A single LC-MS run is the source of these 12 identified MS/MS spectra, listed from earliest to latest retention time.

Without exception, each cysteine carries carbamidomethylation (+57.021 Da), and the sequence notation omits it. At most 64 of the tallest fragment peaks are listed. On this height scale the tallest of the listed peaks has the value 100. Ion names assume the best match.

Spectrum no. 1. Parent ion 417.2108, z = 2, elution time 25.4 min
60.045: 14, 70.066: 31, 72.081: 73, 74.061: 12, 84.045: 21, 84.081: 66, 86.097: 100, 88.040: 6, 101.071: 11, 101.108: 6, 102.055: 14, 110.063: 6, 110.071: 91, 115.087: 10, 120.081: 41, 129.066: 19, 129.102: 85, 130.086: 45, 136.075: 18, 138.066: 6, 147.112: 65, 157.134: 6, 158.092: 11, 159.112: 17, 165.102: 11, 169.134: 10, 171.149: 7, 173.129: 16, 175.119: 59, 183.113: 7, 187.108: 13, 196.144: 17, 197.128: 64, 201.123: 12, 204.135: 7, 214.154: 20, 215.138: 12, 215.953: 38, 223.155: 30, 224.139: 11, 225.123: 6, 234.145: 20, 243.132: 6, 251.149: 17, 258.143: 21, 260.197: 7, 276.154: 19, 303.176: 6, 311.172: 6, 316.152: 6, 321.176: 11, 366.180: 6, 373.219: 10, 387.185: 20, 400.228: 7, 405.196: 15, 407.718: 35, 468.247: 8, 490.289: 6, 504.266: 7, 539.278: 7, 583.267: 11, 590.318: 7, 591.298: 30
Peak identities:
60.045  S immonium
84.081  K-NH3 immonium
86.097  L/I immonium
88.040  D immonium
101.108  K immonium
110.071  H immonium
120.081  F immonium
129.102  y1-H2O
130.086  y1-NH3
147.112  y1
223.155  a2
234.145  y2
251.149  b2
321.176  y3
366.180  b3
468.247  y4
583.267  y5
Leading candidate: HIDFSSK
Assignment confidence: 0.99
Chemical formula: C37H56N10O12

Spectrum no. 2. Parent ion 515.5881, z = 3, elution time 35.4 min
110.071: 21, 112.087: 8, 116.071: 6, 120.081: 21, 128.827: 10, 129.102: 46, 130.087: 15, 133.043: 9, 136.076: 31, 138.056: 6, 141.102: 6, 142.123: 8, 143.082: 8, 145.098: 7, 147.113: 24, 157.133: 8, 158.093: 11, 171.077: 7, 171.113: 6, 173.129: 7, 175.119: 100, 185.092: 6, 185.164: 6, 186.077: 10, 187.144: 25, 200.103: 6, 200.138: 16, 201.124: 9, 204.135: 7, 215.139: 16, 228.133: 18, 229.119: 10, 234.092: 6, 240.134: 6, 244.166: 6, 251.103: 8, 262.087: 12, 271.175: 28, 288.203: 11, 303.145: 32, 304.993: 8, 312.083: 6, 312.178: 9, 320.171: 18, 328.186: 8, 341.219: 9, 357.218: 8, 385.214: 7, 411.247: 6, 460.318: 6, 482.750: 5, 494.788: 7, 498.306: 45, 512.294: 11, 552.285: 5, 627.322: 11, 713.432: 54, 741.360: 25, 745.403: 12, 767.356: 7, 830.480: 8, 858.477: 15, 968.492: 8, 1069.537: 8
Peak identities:
110.071  H immonium
112.087  R-NH3 immonium
133.043  C(cam) immonium
158.093  y1-NH3
175.119  y1
187.144  a2
215.139  b2
312.178  y2
411.247  y3
512.294  y4
627.322  y5
741.360  y6
968.492  y8
1069.537  y9
Leading candidate: ITCTTNINDTVHR
Assignment confidence: 0.99
Chemical formula: C62H105N21O23S

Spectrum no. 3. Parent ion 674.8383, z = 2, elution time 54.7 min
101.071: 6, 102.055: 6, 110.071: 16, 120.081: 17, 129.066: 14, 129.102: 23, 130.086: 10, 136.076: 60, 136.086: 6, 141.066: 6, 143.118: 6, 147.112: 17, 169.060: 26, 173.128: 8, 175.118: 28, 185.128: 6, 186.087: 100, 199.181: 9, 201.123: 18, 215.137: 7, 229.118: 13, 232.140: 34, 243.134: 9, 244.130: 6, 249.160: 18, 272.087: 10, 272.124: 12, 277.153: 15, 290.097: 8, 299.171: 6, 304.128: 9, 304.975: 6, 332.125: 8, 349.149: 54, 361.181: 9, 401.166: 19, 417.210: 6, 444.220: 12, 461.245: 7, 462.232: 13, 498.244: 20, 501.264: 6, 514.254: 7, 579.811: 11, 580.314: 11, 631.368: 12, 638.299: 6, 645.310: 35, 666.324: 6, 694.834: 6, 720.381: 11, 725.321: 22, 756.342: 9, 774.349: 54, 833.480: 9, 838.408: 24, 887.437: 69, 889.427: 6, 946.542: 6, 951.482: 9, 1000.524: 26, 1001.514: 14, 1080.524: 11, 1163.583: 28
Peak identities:
101.071  Q immonium
102.055  E immonium
110.071  H immonium
120.081  F immonium
136.076  Y immonium
169.060  b2-NH3
175.118  y1
186.087  b2
215.137  int IE-CO
232.140  y2
243.134  int IE
249.160  int YL-CO
277.153  int YL
332.125  b3-NH3
349.149  b3
361.181  y3
444.220  y7^2
462.232  b4
498.244  y4
645.310  y5
666.324  precursor-NH3^2
756.342  y6-H2O
774.349  y6
887.437  y7
1000.524  y8
1163.583  y9
Leading candidate: GQYLIEFHEGR
Assignment confidence: 0.99
Chemical formula: C61H89N17O18

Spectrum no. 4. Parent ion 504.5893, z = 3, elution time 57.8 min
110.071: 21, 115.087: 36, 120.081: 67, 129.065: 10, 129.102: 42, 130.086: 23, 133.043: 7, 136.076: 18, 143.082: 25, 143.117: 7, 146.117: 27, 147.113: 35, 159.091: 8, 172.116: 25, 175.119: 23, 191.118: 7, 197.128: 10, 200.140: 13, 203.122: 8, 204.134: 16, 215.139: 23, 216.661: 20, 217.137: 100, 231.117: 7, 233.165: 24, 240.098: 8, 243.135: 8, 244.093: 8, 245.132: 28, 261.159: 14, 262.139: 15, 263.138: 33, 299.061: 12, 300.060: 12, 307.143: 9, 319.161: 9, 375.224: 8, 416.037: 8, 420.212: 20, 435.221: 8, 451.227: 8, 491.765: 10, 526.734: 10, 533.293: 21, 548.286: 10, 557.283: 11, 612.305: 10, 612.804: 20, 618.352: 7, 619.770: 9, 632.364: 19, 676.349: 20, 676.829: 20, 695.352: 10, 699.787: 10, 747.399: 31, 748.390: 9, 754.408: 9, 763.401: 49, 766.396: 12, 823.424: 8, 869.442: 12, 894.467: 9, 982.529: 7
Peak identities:
110.071  H immonium
115.087  a2
129.102  y1-H2O
130.086  y1-NH3
143.082  b2
147.113  y1
262.139  y2
375.224  y3
435.221  y7^2
491.765  y8^2
557.283  y9^2
612.305  y10-H2O^2
612.804  y10-NH3^2
676.829  y11-NH3^2
754.408  y6
869.442  y7
Leading candidate: AAQQMLDHLELDK
Assignment confidence: 0.99
Chemical formula: C64H106N18O22S

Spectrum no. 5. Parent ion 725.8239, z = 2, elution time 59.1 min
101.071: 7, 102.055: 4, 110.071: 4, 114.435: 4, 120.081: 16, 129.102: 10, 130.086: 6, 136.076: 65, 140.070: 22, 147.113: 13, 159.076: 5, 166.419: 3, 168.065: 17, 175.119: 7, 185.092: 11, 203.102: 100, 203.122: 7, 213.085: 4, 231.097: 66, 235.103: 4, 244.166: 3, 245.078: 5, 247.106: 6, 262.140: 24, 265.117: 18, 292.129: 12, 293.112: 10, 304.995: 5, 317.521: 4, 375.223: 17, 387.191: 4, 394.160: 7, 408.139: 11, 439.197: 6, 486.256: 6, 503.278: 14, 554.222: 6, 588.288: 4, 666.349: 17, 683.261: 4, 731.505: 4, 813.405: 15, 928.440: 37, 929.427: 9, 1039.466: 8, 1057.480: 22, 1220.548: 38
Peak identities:
101.071  Q immonium
102.055  E immonium
120.081  F immonium
129.102  y1-H2O
130.086  y1-NH3
136.076  Y immonium
147.113  y1
203.102  a2
213.085  b2-H2O
231.097  b2
245.078  int ED
262.140  y2
265.117  int EY-CO
292.129  int YQ
293.112  int EY
375.223  y3
394.160  b3
408.139  int YED
439.197  int FYQ
486.256  y4-NH3
503.278  y4
554.222  int DFYQ
666.349  y5
813.405  y6
928.440  y7
1039.466  y8-H2O
1057.480  y8
1220.548  y9
Leading candidate: TEYEDFYQIDK
Assignment confidence: 0.99
Chemical formula: C66H91N13O24

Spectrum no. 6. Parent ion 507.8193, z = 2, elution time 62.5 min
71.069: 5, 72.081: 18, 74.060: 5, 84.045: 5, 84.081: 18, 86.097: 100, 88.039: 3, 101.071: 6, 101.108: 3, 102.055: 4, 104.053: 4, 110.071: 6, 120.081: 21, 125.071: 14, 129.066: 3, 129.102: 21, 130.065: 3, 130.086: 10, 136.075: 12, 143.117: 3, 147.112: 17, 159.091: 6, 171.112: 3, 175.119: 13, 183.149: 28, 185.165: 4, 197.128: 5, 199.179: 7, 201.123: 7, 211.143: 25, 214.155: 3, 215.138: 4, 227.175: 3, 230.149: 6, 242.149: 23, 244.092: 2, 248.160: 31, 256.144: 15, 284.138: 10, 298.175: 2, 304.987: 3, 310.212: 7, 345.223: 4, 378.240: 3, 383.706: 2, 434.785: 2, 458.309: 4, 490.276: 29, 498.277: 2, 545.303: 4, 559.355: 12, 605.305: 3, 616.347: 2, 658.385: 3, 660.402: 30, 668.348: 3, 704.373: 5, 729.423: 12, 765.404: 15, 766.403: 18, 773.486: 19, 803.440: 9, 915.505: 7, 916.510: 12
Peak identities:
72.081  V immonium
74.060  T immonium
86.097  L/I immonium
101.071  a2
129.066  b2
175.119  y1
214.155  a3
242.149  b3
345.223  y3
378.240  y7-H2O^2
434.785  y8-H2O^2
458.309  y4
559.355  y5
660.402  y6
773.486  y7
Leading candidate: GAILTTIVAR
Assignment confidence: 0.99
Chemical formula: C45H83N13O13

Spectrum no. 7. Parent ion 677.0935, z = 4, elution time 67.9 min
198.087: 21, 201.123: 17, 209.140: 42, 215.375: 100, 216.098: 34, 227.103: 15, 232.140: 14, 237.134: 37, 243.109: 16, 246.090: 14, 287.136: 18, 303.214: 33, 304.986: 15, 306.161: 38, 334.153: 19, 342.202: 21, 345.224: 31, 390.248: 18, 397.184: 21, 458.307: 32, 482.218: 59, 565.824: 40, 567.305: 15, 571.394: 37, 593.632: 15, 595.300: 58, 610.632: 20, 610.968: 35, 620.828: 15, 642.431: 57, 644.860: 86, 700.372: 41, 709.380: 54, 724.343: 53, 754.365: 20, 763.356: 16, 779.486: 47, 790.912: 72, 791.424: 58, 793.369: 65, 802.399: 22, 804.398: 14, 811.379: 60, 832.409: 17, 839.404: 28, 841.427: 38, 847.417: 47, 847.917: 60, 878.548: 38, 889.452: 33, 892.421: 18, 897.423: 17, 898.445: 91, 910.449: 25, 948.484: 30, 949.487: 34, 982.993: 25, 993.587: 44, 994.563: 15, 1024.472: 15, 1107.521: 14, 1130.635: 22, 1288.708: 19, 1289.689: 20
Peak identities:
198.087  int NT-H2O
209.140  a2
216.098  int NT
232.140  y2
237.134  b2
246.090  int MN
345.224  y3
390.248  y7^2
397.184  b7-H2O^2
458.307  y4
482.218  b4
565.824  y10^2
567.305  a5
571.394  y5
595.300  b5
642.431  y6
644.860  y12^2
700.372  y13-H2O^2
709.380  y13^2
724.343  b6
779.486  y7
790.912  y14^2
793.369  b7-H2O
811.379  b7
841.427  y15^2
878.548  y8
889.452  y16-H2O^2
892.421  b8-H2O
898.445  y16^2
910.449  b8
982.993  y18-NH3^2
993.587  y9
1107.521  b10-H2O
1130.635  y10
1288.708  y12
Leading candidate: HVMNLESVNTYEGTHDVHALILGR
Assignment confidence: 0.99
Chemical formula: C117H185N35O37S

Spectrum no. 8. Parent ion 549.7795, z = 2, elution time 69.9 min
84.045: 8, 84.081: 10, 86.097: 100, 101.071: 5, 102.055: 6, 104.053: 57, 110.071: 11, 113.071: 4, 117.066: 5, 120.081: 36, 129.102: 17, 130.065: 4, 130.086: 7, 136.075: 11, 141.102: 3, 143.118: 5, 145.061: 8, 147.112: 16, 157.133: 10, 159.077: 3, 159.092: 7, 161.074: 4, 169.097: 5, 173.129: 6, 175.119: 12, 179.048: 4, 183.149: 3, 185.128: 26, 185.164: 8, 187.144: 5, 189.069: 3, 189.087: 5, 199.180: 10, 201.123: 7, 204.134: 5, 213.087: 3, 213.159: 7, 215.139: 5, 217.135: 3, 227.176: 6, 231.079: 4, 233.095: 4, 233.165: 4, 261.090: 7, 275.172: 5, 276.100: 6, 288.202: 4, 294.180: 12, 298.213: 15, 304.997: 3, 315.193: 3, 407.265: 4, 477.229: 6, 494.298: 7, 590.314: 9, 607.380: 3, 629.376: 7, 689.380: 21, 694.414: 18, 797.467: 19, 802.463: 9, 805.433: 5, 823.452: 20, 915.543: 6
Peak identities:
84.045  E-H2O immonium
84.081  K-NH3 immonium
86.097  L/I immonium
102.055  E immonium
104.053  M immonium
117.066  a2
120.081  F immonium
129.102  y1-H2O
130.086  y1-NH3
145.061  b2
147.112  y1
161.074  int GM-CO
173.129  int SL-CO
189.069  int GM
201.123  int SL
233.095  int ME-CO
261.090  int ME
276.100  b3
294.180  y2
407.265  y3
494.298  y4
607.380  y5
694.414  y6
805.433  y7-H2O
823.452  y7
Leading candidate: SGMESLSLFK
Assignment confidence: 0.99
Chemical formula: C48H79N11O16S

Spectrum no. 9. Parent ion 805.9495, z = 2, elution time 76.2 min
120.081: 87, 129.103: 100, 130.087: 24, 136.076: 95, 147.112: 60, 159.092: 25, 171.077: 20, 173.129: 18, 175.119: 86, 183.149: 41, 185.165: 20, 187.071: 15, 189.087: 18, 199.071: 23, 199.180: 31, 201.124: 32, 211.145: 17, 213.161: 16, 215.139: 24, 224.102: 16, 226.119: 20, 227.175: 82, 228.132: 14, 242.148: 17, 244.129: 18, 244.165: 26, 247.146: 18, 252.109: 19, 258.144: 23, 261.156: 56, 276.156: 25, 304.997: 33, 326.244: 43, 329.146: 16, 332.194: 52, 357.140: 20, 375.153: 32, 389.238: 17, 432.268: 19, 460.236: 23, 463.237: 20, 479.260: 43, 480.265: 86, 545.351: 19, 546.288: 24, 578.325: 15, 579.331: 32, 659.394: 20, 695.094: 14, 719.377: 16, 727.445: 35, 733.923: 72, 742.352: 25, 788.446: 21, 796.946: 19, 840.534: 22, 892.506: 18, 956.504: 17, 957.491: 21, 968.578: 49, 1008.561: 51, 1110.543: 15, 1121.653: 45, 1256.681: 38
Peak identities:
129.103  y1-H2O
130.087  y1-NH3
136.076  Y immonium
147.112  y1
224.102  b3-H2O
228.132  int IGG
252.109  int GGH
258.144  y2-H2O
276.156  y2
389.238  y3
546.288  b11-H2O^2
719.377  b8
733.923  y13^2
796.946  precursor-H2O^2
892.506  y7
1256.681  y11
Leading candidate: GSPIGGHIINYLLEK
Assignment confidence: 0.90
Chemical formula: C74H119N19O21

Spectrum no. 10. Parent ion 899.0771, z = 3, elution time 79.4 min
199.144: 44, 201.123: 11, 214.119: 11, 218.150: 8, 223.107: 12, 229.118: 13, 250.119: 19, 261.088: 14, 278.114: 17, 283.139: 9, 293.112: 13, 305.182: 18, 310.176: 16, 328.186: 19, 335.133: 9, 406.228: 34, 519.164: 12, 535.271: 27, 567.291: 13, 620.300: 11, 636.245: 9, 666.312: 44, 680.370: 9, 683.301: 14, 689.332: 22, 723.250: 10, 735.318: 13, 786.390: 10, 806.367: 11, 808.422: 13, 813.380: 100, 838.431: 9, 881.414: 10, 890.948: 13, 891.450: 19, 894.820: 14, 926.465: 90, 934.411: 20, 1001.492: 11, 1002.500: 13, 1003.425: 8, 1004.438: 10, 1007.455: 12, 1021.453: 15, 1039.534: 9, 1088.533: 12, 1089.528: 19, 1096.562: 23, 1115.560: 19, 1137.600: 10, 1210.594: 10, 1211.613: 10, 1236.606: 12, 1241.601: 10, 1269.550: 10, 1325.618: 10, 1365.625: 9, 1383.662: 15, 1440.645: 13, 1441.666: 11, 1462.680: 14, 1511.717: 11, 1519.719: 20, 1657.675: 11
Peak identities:
199.144  b2
201.123  y2-NH3
218.150  y2
229.118  int VE
261.088  int ME
293.112  int EY
305.182  y3
310.176  b3-H2O
328.186  b3
406.228  y4
535.271  y5
620.300  b5
666.312  y6
735.318  b6
806.367  b7
813.380  y7
881.414  y16^2
926.465  y8
934.411  b8
1003.425  b9-H2O
1004.438  b9-NH3
1021.453  b9
1039.534  y9
1096.562  y10
1210.594  y11
1325.618  y12
1440.645  y13
1511.717  y14
Leading candidate: VVEYEDAQSYADDNGLLFMETSAK
Assignment confidence: 0.99
Chemical formula: C117H175N27O44S

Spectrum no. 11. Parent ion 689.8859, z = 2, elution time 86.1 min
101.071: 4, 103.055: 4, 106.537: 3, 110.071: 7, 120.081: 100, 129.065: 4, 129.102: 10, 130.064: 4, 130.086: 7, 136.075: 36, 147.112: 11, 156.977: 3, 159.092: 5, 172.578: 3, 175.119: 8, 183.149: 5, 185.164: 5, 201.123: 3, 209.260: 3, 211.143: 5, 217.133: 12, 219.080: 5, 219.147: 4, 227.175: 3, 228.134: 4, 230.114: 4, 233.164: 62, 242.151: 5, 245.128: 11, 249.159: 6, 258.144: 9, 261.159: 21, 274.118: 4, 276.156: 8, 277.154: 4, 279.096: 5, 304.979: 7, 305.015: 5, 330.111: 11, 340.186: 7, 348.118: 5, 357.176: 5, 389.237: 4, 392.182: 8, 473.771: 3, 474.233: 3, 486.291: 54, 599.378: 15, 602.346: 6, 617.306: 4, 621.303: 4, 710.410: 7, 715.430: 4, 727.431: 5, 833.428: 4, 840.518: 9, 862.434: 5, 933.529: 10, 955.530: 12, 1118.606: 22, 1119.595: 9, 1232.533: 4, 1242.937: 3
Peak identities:
101.071  Q immonium
120.081  F immonium
129.102  y1-H2O
130.086  y1-NH3
136.075  Y immonium
147.112  y1
183.149  int LP-CO
211.143  int LP
233.164  a2
242.151  int LQ
249.159  int LY-CO
258.144  y2-H2O
261.159  b2
276.156  y2
277.154  int LY
279.096  int YD
340.186  int PIE
357.176  int DLQ
389.237  y3
392.182  int LYD
486.291  y4
599.378  y5
710.410  y6-NH3
727.431  y6
840.518  y7
955.530  y8
1118.606  y9
Leading candidate: FLYDLQLPIEK
Assignment confidence: 0.99
Chemical formula: C67H103N13O18

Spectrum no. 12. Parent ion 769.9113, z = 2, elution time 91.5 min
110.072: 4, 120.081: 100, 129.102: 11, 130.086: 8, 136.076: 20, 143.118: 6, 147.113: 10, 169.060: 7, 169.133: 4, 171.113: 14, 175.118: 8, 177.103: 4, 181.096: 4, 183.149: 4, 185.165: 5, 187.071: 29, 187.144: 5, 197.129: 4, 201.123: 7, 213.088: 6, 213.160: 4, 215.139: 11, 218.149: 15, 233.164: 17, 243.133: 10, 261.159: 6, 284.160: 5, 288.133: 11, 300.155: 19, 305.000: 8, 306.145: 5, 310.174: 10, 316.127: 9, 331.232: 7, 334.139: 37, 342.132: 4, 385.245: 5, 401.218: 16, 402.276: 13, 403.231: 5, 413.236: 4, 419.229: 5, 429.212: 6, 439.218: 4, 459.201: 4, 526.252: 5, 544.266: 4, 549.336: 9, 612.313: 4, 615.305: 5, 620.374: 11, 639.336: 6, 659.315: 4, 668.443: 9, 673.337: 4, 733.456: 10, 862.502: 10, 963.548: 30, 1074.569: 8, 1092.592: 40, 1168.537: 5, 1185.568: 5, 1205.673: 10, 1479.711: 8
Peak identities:
120.081  F immonium
129.102  y1-H2O
130.086  y1-NH3
147.113  y1
169.060  b2-H2O
187.071  b2
201.123  y2-NH3
215.139  int IE-CO
218.149  y2
233.164  int FI-CO
243.133  int IE
261.159  int FI
306.145  a3
316.127  b3-H2O
331.232  y3
334.139  b3
385.245  y4-NH3
403.231  int LAFA
429.212  b4-H2O
549.336  y5
620.374  y6
733.456  y7
862.502  y8
963.548  y9
1074.569  y10-H2O
1092.592  y10
1205.673  y11
Leading candidate: EGFIETELAFALAK
Assignment confidence: 0.99
Chemical formula: C72H111N15O22

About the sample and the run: Peptides were generated by digestion with trypsin. Instrument: Q Exactive HF-X; fragmentation: HCD.